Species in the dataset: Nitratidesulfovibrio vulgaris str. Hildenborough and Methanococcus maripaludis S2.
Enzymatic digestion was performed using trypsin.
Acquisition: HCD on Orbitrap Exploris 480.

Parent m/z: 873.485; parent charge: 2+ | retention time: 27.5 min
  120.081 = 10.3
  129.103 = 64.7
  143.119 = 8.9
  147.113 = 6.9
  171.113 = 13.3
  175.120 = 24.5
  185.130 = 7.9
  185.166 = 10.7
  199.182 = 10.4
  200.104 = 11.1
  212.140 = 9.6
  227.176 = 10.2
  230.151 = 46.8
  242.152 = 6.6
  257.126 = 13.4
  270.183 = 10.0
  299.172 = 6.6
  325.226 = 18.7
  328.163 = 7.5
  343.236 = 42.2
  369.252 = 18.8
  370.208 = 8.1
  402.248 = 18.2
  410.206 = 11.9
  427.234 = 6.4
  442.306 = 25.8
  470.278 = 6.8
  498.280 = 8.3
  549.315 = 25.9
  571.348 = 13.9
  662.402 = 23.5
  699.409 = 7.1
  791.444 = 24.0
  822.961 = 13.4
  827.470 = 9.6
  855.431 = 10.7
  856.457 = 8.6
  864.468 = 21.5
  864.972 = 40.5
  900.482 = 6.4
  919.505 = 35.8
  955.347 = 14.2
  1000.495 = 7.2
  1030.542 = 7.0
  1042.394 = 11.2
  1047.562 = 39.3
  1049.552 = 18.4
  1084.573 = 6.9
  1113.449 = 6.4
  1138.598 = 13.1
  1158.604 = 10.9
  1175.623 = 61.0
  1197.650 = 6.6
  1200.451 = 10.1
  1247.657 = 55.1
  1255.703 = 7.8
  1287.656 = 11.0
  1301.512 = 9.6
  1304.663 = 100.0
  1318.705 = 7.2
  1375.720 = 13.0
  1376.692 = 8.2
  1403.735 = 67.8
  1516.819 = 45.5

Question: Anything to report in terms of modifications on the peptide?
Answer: No modification to report.

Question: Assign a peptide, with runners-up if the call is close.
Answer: TKLVEQQQELFNLR
Confidence: 0.99

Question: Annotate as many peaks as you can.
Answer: y1 175.12, y3 402.25, y4 549.32, y5 662.40, y6 791.44, y7 919.51, y8 1047.56, y9 1175.62, y10 1304.66, y11 1403.74, y12 1516.82, y13++ 822.96, b2 230.15, b3 343.24, b4 442.31, b5 571.35, b6 699.41, b7 827.47, b9 1084.57, b10 1197.65, y8-NH3 1030.54, y9-NH3 1158.60, b2-H2O 212.14, b3-H2O 325.23, precursor-NH3++ 864.97, int(QQ) 257.13, imm. F 120.08
Likely also present: AVAQGAPTPESTFVLEK, charge 2, m/z 872.97; its peaks: y1 147.11, b2 171.11, b3 242.15, b4 370.21, b5 427.23, y9 1049.55, y11 1247.66, y12 1318.71, y13 1375.72